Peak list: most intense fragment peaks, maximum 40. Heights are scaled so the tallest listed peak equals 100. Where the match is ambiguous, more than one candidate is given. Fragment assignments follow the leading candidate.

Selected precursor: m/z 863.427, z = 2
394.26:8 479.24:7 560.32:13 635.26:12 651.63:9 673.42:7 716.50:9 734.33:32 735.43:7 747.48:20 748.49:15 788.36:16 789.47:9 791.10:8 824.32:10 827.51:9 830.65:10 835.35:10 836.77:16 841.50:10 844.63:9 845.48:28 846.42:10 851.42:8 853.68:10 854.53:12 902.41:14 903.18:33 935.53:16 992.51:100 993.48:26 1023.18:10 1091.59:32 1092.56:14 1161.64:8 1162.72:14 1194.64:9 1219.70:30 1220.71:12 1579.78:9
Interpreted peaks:
394.26: b3
479.24: a4
560.32: y4
635.26: b6
673.42: y5
734.33: b7
735.43: b7+i
788.36: y6
789.47: y6+i
854.53: p-H2O^2
935.53: y7
992.51: y8
993.48: y8+i
1091.59: y9
1092.56: y9+i
1162.72: y10
1219.70: y11
1220.71: y11+i
1579.78: b14
Peptide call: YDDIGAVGFDLWQVK [99%]
Modifications: none
Calculated monoisotopic mass: 1724.8410 Da
Bond coverage: 10 of 14
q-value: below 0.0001
Observed mass: 1724.839 Da

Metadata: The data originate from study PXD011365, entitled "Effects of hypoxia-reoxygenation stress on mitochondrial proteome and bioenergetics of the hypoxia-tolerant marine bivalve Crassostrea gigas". The sample originates from Magallana gigas. The sample: material: gill mitochondria; extract: phosphoprotein-enriched mitochondrial proteins. Proteolysis: trypsin. Fragment m/z values are accurate only to about 0.5.